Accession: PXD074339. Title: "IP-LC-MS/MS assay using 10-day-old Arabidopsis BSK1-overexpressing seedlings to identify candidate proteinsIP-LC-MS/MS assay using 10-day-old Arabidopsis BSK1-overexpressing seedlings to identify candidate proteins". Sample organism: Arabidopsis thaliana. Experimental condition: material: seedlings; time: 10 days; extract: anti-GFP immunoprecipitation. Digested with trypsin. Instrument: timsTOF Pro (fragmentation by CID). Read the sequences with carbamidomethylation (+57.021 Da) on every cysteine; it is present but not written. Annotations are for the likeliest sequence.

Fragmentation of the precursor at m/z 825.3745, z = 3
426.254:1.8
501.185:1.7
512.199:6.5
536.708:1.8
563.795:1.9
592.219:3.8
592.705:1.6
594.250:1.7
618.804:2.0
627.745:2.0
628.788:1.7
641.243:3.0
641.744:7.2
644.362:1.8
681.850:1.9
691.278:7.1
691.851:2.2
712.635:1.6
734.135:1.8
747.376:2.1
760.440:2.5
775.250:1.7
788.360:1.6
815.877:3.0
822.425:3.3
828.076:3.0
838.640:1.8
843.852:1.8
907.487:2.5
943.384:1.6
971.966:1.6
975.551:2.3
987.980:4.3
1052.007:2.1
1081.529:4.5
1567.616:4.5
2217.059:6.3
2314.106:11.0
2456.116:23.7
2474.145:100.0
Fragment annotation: 501.185 = b5, 592.219 = b11²⁺, 641.744 = b12²⁺, 691.278 = b13²⁺, 760.440 = y6, 1052.007 = y17²⁺, 1567.616 = b14, 2217.059 = y19, 2314.106 = y20, 2474.145 = p
Sequence: CPGGEGEDEHDVVWFWLEKGK
Match confidence: strong
Other contenders: none
Modifications: only the fixed ones | Formula: C111H156N28O35S | Bonds covered: 9 of 20 | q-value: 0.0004 | Residues the ladder does not order: G6-D11, W16-K21